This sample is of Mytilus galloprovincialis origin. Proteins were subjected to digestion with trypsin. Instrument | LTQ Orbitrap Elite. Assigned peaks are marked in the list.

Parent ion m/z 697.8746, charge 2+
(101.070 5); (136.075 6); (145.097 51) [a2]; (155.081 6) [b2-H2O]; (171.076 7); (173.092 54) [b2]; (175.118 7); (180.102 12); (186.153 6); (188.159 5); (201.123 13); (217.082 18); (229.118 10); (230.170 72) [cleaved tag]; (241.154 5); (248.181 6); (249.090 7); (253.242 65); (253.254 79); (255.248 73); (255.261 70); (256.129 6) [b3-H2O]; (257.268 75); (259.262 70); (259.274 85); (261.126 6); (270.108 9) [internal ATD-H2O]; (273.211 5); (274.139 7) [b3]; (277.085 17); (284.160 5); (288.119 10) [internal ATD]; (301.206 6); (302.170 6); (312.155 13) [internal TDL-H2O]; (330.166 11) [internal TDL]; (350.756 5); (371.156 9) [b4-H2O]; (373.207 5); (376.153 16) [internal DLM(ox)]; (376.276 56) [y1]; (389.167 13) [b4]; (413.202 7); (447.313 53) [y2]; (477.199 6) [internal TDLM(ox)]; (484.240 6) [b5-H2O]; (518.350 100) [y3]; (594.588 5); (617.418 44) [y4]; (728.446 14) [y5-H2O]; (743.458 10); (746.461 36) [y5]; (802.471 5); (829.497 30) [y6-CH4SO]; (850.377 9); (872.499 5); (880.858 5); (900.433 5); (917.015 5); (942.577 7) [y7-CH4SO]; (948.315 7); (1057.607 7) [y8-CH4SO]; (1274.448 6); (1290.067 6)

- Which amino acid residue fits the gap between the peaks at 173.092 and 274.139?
  The residue matching the gap of 101.047 is threonine (T), residue mass 101.048.

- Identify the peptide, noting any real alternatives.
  {"TATDLM(ox)EVAAK(tmt)": 0.99}

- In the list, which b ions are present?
  b2, b3 and b4.